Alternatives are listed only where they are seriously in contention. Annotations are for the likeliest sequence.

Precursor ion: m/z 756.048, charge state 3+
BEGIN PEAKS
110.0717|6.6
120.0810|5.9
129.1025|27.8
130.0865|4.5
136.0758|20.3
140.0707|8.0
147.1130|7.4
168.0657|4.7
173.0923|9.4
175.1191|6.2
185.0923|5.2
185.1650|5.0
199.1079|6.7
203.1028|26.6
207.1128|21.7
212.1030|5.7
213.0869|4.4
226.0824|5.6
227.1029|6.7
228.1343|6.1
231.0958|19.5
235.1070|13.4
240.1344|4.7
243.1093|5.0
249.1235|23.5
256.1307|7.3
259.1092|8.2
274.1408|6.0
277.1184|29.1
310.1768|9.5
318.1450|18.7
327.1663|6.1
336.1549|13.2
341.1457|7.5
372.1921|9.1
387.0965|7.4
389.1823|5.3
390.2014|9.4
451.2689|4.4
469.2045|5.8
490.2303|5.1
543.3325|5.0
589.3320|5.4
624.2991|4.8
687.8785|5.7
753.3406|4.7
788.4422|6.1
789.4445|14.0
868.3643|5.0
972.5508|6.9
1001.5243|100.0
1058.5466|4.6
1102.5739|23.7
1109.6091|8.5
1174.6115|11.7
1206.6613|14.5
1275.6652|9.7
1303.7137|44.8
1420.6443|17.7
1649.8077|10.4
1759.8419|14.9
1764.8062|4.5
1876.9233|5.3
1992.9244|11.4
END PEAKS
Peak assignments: 147.1130 y1 +K, 972.5508 y10, 1109.6091 y11 +H, 1206.6613 y12 +P, 1303.7137 y13 +P, 687.8785 y14²⁺ +A, 1649.8077 y16 +C(+57.02)D, 1876.9233 y18 +VQ, 277.1184 b2 +EF, 390.2014 b3 +L, 129.1025 y1-H2O, 130.0865 y1-NH3, 1759.8419 y17-H2O, 259.1092 b2-H2O, 372.1921 b3-H2O, 249.1235 a2, 228.1343 internal-GLG, 110.0717 immonium H, 120.0810 immonium F
Shortlist:
  EFLVQC(+57.02)DAPPHSATGLGPNKK (0.99)
Mods: carbamidomethylation on C6; Molecular formula: C99H156N28O31S; Theoretical neutral mass: 2265.1212 Da; Share of listed intensity explained: 33%; Observed mass: 2265.122 Da; Residues whose order the peaks leave open: E1-F2, V4-Q5, C6-D7, S12-K20

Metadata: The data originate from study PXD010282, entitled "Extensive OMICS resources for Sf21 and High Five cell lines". Species listed for the study: Spodoptera frugiperda and Trichoplusia ni. Sample details: strain: Sf21; material: cells; extract: tryptic peptides, high pH reversed-phase prefractionated; method: MaxQuant Andromeda peak list, HCD FTMS. For digestion, trypsin was used. These are deconvoluted peaks, so an ion of higher charge, the precursor included, can appear at its 1+ m/z.